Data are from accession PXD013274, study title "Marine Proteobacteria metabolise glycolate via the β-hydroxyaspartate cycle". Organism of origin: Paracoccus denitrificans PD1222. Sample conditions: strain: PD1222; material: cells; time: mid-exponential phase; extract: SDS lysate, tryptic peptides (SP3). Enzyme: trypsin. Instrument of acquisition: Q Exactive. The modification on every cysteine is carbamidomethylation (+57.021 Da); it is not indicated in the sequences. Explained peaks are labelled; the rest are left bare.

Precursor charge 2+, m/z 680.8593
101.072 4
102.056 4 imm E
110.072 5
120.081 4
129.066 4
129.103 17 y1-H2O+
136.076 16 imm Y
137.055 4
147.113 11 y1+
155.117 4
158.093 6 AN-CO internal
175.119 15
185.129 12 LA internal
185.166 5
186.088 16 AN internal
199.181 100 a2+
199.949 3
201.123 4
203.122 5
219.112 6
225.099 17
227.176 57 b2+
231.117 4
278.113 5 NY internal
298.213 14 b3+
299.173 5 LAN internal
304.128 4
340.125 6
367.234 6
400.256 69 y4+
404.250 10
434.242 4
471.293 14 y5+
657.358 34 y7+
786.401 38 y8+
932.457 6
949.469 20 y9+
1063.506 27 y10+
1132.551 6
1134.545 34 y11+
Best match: ILANYEGEAPGVK
Probability: 0.99
Chemical formula: C61H97N15O20
Monoisotopic mass: 1359.7034 Da
Mass error: +0.5 ppm
Backbone bonds with an ion: 8 of 12
Source protein: fructose-bisphosphate aldolase (Pden_1920, A1B3C0)
Species: Paracoccus denitrificans
Observed mass: 1359.704 Da
Order taken from the database: G7-E8, P10-V12